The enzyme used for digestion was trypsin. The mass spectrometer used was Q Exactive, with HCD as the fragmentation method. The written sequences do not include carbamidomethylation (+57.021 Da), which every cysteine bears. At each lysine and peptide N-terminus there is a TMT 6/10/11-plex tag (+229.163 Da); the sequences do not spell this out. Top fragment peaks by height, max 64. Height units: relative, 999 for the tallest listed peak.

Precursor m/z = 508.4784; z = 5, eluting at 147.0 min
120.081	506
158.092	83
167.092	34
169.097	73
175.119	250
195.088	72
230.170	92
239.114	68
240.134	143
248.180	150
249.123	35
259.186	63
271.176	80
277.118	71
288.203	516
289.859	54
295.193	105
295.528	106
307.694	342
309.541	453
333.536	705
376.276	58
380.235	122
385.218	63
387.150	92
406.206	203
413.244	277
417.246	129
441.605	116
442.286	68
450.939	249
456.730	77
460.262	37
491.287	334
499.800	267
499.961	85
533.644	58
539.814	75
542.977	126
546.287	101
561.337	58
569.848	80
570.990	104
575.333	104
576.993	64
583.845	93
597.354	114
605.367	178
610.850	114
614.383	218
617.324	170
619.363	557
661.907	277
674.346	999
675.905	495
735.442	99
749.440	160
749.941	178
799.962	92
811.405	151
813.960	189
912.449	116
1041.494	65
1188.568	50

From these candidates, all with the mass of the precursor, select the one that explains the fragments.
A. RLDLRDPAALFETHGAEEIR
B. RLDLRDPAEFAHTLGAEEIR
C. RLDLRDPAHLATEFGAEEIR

Option A. b and y ions matched: 27 for A, 13 for B and 13 for C.

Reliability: 99%
Interpreted peaks:
* 175.119 = y1
* 288.203 = y2
* 417.246 = y3
* 546.287 = y4
* 617.324 = y5
* 674.346 = y6
* 811.405 = y7
* 406.206 = y7²⁺
* 912.449 = y8
* 456.730 = y8²⁺
* 1041.494 = y9
* 1188.568 = y10
* 614.383 = b3
* 307.694 = b3²⁺
* 442.286 = b5²⁺
* 295.193 = b5³⁺
* 499.800 = b6²⁺
* 333.536 = b6³⁺
* 583.845 = b8²⁺
* 619.363 = b9²⁺
* 413.244 = b9³⁺
* 675.905 = b10²⁺
* 450.939 = b10³⁺
* 749.440 = b11²⁺
* 499.961 = b11³⁺
* 813.960 = b12²⁺
* 542.977 = b12³⁺
* 158.092 = y1-NH3
* 271.176 = y2-NH3
* 597.354 = b3-NH3
* 491.287 = b6-NH3²⁺
* 539.814 = b7-NH3²⁺
* 575.333 = b8-NH3²⁺
* 610.850 = b9-NH3²⁺
* 167.092 = int HG-CO
* 169.097 = int PA
* 195.088 = int HG
* 239.114 = int TH
* 240.134 = int PAA
* 249.123 = int FE-CO
* 277.118 = int FE
* 385.218 = int DLR
* 387.150 = int GAEE
* 120.081 = Imm-F
* 230.170 = intact tag
* 295.528 = b5³⁺ iso1
* 749.941 = b11²⁺ iso1